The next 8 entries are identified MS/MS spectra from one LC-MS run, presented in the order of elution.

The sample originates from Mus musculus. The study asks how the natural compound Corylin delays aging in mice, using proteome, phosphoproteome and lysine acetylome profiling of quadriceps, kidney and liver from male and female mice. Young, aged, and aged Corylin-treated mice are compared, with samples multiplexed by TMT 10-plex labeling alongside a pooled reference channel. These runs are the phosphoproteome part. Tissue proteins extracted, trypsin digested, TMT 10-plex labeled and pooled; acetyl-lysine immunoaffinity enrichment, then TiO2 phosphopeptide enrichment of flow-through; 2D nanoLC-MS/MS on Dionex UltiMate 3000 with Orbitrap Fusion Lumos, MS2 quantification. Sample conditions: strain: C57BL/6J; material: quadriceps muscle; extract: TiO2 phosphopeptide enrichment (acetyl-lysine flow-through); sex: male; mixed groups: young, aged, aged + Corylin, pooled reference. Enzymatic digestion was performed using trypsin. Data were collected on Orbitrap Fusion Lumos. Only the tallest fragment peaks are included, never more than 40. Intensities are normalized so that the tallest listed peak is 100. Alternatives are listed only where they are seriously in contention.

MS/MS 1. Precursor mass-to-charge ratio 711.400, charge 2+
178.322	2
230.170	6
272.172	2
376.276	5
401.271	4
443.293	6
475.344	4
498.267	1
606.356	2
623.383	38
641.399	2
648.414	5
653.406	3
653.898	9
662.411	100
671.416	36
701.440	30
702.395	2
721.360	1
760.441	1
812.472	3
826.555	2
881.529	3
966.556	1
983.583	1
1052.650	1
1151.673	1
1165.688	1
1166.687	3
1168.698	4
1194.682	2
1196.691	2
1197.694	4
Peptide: [TMT6plex]-GRPT[Phospho]PEVK[TMT6plex] (prob. 99%)
Theoretical neutral mass: 1420.7845 Da
Fragment annotation: y1 +K[TMT6plex] (376.28) | y2 +V (475.34) | y4 +PE (701.44) | b2 +[TMT6plex]-GR (443.29) | b4 +PT[Phospho] (721.36) | y6-98 (881.53) | b4-98 (623.38) | parent-98^2 (662.41) | parent-18^2 (702.40) | whole tag (230.17)

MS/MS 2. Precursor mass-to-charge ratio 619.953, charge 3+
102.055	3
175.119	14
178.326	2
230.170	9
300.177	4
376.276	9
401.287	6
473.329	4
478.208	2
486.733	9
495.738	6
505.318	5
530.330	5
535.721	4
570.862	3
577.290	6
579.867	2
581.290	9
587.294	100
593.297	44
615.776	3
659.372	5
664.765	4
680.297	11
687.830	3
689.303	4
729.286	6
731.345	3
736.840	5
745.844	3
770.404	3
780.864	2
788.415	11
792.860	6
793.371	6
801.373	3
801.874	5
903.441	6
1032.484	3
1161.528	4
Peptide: [TMT6plex]-S[Phospho]SGREEDEEELLR (prob. 90%); [TMT6plex]-SS[Phospho]GREEDEEELLR (prob. 10%)
Theoretical neutral mass: 1856.8356 Da
Source protein: Actin-binding LIM protein 1 (Ablim1, Q8K4G5)
Fragment annotation for the first candidate: y1 +R (175.12) | y3 +LL (401.29) | y4 +E (530.33) | y5 +E (659.37) | y6 +E (788.42) | y7 +D (903.44) | y8 +E (1032.48) | y9 +E (1161.53) | y11^2 +GR (687.83) | y12^2 +S (731.35) | b6^2 (478.21) | b7^2 +D (535.72) | b9^2 +EE (664.77) | b10^2 +E (729.29) | y6-18 (770.40) | b4-17 (680.30) | b4-98^2 (300.18) | b7-98^2 (486.73) | b9-98^2 (615.78) | b11-98^2 (736.84) | parent-98^3 (587.29) | imm(E) (102.06) | whole tag (230.17)

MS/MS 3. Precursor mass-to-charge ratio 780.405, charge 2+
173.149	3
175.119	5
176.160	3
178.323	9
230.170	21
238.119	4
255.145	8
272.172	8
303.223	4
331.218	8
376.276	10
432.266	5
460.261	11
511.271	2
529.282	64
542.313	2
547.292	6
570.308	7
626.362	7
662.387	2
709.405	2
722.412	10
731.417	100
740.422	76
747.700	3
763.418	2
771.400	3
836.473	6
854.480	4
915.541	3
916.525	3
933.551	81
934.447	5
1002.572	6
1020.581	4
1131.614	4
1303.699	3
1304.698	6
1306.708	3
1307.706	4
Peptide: [TMT6plex]-TES[Phospho]PPLPASVPR (prob. 99%)
Theoretical neutral mass: 1558.7959 Da
Source protein: ATP-dependent DNA helicase Q5 (Recql5, Q8VID5)
Fragment annotation: y1 +R (175.12) | y2 +P (272.17) | y6 (626.36) | y9 +PPL (933.55) | b1 +[TMT6plex]-T (331.22) | b2 +E (460.26) | b6 (934.45) | y2-17 (255.15) | y7-17 (722.41) | y9-18 (915.54) | y9-17 (916.53) | y10-98 (1002.57) | y11-98 (1131.61) | b3-98 (529.28) | b6-98 (836.47) | a1 (303.22) | a2 (432.27) | parent-98^2 (731.42) | parent-18^2 (771.40) | whole tag (230.17)

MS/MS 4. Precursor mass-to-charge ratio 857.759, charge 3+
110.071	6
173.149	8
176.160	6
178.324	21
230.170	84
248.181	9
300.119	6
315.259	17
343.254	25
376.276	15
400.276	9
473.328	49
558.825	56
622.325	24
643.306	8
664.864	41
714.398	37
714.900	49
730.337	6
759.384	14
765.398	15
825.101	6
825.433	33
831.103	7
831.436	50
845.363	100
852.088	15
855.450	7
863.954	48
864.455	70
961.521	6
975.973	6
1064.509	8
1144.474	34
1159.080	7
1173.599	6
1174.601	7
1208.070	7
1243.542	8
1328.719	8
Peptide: [TMT6plex]-IGY[Phospho]SDPSDVPDK[TMT6plex]HC[Methylthio]PK[TMT6plex] (prob. 98%)
Theoretical neutral mass: 2570.2519 Da
Source protein: Titin (Ttn, A2ASS6)
Fragment annotation: y1 +K[TMT6plex] (376.28) | y2 +P (473.33) | y3 +C[Methylthio] (622.33) | y4 +H (759.38) | y5^2 +K[TMT6plex] (558.83) | y7 +PD (1328.72) | y7^2 (664.86) | y8^2 +V (714.40) | y11^2 +PSD (863.95) | b1 +[TMT6plex]-I (343.25) | b2 +G (400.28) | b3 +Y[Phospho] (643.31) | b4 +S (730.34) | b5 +D (845.36) | b8 +PSD (1144.47) | b9 +V (1243.54) | a1 (315.26) | parent-98^3 (825.10) | parent-17^3 (852.09) | internal-SDP (300.12) | imm(H) (110.07) | whole tag (230.17) | y8^2+i (714.90) | y11^2+i (864.46)

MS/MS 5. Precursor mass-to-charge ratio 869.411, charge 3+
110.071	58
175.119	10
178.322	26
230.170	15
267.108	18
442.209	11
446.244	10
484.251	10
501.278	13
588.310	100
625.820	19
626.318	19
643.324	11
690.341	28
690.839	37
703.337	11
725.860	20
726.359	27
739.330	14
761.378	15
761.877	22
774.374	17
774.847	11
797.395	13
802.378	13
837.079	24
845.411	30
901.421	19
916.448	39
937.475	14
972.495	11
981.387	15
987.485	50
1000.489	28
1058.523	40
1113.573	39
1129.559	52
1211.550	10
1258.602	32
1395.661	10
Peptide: [TMT6plex]-SEQS[Phospho]NGSVLHEAAAAAADSPAGTR (prob. 85%); [TMT6plex]-S[Phospho]EQSNGSVLHEAAAAAADSPAGTR (prob. 10%)
Theoretical neutral mass: 2605.1972 Da
Source protein: Junctophilin-1 (Jph1, Q9ET80)
Fragment annotation for the first candidate: y1 +R (175.12) | y5 (501.28) | y6 +S (588.31) | y7 +D (703.34) | y8 +A (774.37) | y9 +A (845.41) | y10 +A (916.45) | y11 +A (987.49) | y12 +A (1058.52) | y13 +A (1129.56) | y14 +E (1258.60) | y15 +H (1395.66) | b2 +[TMT6plex]-SE (446.24) | b9 (1211.55) | b11^2 +HE (739.33) | b12^2 +A (774.85) | y5-17 (484.25) | b4-98 (643.32) | b7-98 (901.42) | b7-18 (981.39) | b8-98 (1000.49) | b9-98 (1113.57) | b10-98^2 (625.82) | b11-98^2 (690.34) | b12-98^2 (725.86) | b13-98^2 (761.38) | internal-HE (267.11) | imm(H) (110.07) | whole tag (230.17) | b10-98^2+i (626.32) | b11-98^2+i (690.84) | b12-98^2+i (726.36) | b13-98^2+i (761.88)

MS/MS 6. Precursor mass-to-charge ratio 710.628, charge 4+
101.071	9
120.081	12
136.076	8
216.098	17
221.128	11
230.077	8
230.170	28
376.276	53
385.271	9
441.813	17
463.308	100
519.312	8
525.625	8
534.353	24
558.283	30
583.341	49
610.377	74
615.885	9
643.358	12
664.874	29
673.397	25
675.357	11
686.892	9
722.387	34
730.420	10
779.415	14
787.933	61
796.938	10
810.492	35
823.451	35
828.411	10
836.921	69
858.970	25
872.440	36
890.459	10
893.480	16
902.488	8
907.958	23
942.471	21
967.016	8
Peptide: [TMT6plex]-K[TMT6plex]LS[Phospho]IGQYDNDAASQVTFSK[TMT6plex] (prob. 99%)
Theoretical neutral mass: 2838.4773 Da
Source protein: Tensin-3 (Tns3, Q5SSZ5)
Fragment annotation: y1 +K[TMT6plex] (376.28) | y2 +S (463.31) | y3 +F (610.38) | y5 +VT (810.49) | b5^2 (519.31) | b6^2 +Q (583.34) | b7^2 +Y (664.87) | b8^2 +D (722.39) | b9^2 +N (779.42) | b10^2 +D (836.92) | b11^2 +A (872.44) | b12^2 +A (907.96) | b3-98^2 (385.27) | b4-98^2 (441.81) | b6-98^2 (534.35) | b7-98^2 (615.89) | b8-98^2 (673.40) | b9-98^2 (730.42) | b10-98^2 (787.93) | b10-17^2 (828.41) | b11-98^2 (823.45) | b12-98^2 (858.97) | b13-98^2 (902.49) | b13-18^2 (942.47) | internal-SQ (216.10) | internal-DN (230.08) | imm(Q) (101.07) | imm(F) (120.08) | imm(Y) (136.08) | whole tag (230.17)

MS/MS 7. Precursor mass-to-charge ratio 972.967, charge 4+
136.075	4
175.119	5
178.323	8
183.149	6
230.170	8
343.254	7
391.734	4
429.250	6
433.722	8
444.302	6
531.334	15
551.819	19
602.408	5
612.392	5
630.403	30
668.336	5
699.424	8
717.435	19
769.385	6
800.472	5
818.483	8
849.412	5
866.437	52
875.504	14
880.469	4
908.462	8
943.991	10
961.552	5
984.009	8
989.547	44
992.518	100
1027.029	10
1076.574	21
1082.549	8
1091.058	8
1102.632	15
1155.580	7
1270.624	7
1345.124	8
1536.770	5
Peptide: [TMT6plex]-ITSVSTGNLC[Methylthio]TEEQS[Phospho]PPPRPEAYPIPTQTYTR (prob. 99%)
Theoretical neutral mass: 3887.8314 Da
Source protein: Afadin (Afdn, Q9QZQ1)
Fragment annotation: y1 +R (175.12) | y5 (668.34) | y6 +T (769.39) | y7 +P (866.44) | y7^2 (433.72) | y9 +PI (1076.57) | y13 (1536.77) | y16^2 +PPR (943.99) | y17^2 +P (992.52) | b1 +[TMT6plex]-I (343.25) | b2 +T (444.30) | b3 +S (531.33) | b4 +V (630.40) | b5 +S (717.44) | b6 +T (818.48) | b7 +G (875.50) | b8 +N (989.55) | b9 +L (1102.63) | y7-17 (849.41) | y17-17^2 (984.01) | y18-98^2 (1027.03) | y19-98^2 (1091.06) | y20-98^2 (1155.58) | y22-98^2 (1270.62) | y23-98^2 (1345.12) | b4-18 (612.39) | b5-18 (699.42) | b6-18 (800.47) | a4 (602.41) | a8 (961.55) | imm(Y) (136.08) | whole tag (230.17)

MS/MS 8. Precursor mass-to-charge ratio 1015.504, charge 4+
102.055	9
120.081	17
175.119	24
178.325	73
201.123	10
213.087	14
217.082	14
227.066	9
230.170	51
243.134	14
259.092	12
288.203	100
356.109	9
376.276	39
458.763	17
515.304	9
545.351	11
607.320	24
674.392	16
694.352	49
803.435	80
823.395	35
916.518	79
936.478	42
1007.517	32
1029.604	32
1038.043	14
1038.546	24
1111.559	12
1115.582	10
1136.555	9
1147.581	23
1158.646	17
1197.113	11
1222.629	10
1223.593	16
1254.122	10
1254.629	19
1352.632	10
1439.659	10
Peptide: [TMT6plex]-TTLEELLEEDGEEK[TMT6plex]M[Oxidation]AVDISESEAIESGFDIR (prob. 99%)
Theoretical neutral mass: 4057.9819 Da
Source protein: Titin (Ttn, A2ASS6)
Fragment annotation: y1 +R (175.12) | y2 +I (288.20) | y5 +GFD (607.32) | y6 +S (694.35) | y7 +E (823.40) | y8 +I (936.48) | y9 +A (1007.52) | y10 +E (1136.56) | y11 +S (1223.59) | y12 +E (1352.63) | y13 +S (1439.66) | b3 +[TMT6plex]-TTL (545.35) | b4 +E (674.39) | b5 +E (803.44) | b6 +L (916.52) | b7 +L (1029.60) | b8 +E (1158.65) | b14^2 (1038.04) | b15^2 +M[Oxidation] (1111.56) | b18^2 +AVD (1254.12) | internal-IS (201.12) | internal-SE (217.08) | internal-LE (243.13) | internal-EE (259.09) | imm(E) (102.06) | imm(F) (120.08) | whole tag (230.17) | b14^2+i (1038.55) | b18^2+i (1254.63)